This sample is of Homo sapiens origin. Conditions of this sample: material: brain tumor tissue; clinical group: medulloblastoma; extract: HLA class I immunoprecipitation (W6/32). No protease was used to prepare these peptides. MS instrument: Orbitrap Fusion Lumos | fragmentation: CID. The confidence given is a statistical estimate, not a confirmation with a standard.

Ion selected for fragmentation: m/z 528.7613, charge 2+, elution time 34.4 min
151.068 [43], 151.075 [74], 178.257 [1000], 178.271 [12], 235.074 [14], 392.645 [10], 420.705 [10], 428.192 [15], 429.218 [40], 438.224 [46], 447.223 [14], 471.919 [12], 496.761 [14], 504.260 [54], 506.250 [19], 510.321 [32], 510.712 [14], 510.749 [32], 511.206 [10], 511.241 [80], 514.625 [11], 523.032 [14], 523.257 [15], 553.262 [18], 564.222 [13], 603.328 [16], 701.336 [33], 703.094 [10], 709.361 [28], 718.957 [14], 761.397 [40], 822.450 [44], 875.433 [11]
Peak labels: 553.262 [y5], 709.361 [y6], 822.450 [y7], 235.074 [b2], 504.260 [b4], 603.328 [b5], 761.397 [b7], 875.433 [b8], 438.224 [b8++], 429.218 [b8-H2O++], 496.761 [parent-CH4SO++]
ID: SM[Oxidation]IRVGTNY [almost certain, 99%]
Elemental formula: C44H73N13O15S
Calculated mass: 1055.5070 Da
Precursor error: +1.0 ppm
Share of listed intensity explained: 18%
Bond coverage: 6 of 8
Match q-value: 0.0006
From protein: REST corepressor 2 (RCOR2, Q8IZ40)
Position in protein: 44-52
Precursor neutral mass: 1055.508 Da